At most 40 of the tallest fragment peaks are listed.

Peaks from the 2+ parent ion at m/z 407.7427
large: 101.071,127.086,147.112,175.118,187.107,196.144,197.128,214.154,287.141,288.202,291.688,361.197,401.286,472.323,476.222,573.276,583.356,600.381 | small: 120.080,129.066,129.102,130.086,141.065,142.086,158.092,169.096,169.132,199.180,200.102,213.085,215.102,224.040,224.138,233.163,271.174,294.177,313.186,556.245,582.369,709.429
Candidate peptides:
#1 DVQALIR (prob. 99%)
Mods: none | Calculated monoisotopic mass: 813.4709 Da | Residues whose order the peaks leave open: D1-V2
Identified fragments: 187.107 -> a2, 600.381 -> y5, 472.323 -> y4, 175.118 -> y1, 583.356 -> y5-NH3, 401.286 -> y3, 288.202 -> y2, 101.071 -> imm(Q), 215.102 -> b2, 271.174 -> y2-NH3, 158.092 -> y1-NH3, 313.186 -> QAL internal, 200.102 -> QA internal

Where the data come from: Digest: trypsin. The instrument used was Q Exactive HF.